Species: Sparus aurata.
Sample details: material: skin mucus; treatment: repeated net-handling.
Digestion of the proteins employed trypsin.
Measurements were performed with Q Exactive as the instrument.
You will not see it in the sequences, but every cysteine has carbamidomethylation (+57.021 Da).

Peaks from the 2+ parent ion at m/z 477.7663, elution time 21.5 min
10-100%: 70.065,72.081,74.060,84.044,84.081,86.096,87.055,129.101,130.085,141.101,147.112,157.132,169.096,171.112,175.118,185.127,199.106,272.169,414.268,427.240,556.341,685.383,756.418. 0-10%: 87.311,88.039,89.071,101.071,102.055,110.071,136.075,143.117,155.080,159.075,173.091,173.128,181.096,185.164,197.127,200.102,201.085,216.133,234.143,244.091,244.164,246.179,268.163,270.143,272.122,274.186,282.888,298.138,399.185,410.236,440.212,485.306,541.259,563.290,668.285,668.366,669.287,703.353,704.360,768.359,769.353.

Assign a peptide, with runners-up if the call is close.
#1 TPAEAAPAVK (prob. 0.99)

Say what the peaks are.
y1 = 147.11, y2 = 246.18, y4 = 414.27, y5 = 485.31, y6 = 556.34, y7 = 685.38, y8 = 756.42, y9(2+) = 427.24, b2 = 199.11, b3 = 270.14, b4 = 399.19, b6 = 541.26, y1-H2O = 129.10, y1-NH3 = 130.09, b2-H2O = 181.10, a1 = 74.06, a2 = 171.11, internal PA-CO = 141.10, internal PA = 169.10, internal AE-CO = 173.09, internal AE = 201.09, internal PAV = 268.16, internal AEA = 272.12, internal PAE = 298.14, internal PAEAA = 440.21, immonium P = 70.07, immonium V = 72.08, immonium E-H2O = 84.04, immonium K-NH3 = 84.08, immonium E = 102.06

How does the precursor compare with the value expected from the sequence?
Taking 477.7664 as the calculated m/z, the error equals -0.2 ppm.

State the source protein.
Symplekin scaffold protein (SYMPK, A0A671V4Z1), residues 534 to 543.